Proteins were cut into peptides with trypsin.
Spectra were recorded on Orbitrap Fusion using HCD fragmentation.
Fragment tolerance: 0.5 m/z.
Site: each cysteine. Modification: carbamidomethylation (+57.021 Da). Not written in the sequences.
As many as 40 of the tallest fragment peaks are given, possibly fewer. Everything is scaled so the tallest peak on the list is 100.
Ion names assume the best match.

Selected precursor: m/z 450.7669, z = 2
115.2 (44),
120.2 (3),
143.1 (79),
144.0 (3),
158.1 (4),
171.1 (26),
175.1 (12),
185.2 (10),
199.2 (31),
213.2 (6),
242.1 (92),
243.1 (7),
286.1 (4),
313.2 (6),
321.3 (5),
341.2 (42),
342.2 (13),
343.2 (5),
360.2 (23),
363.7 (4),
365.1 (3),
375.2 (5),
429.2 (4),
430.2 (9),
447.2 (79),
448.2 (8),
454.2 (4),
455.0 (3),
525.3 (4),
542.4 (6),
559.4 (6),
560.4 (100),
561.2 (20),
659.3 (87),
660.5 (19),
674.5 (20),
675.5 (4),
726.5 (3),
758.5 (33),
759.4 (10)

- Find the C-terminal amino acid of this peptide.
  The residue is arginine (R).

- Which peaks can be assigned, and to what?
  y(1) +R (175.1); y(3) +GQ (360.2); y(4) +S (447.2); y(5) +L (560.4); y(6) +V (659.3); y(7) +V (758.5); b(1) +[Carbamyl]-V (143.1); b(2) +V (242.1); b(3) +V (341.2); b(4) +L (454.2); b(7) +SGQ (726.5); y(1)-17 (158.1); y(2)-17 (286.1); y(4)-18 (429.2); y(4)-17 (430.2); y(5)-18 (542.4); a(1) (115.2); a(3) (313.2); y(4)+i (448.2); y(5)+i (561.2); y(6)+i (660.5); y(7)+i (759.4)

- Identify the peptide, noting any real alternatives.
  [Carbamyl]-VVVLSGQR
Confidence: 90%

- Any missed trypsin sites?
  No missed sites.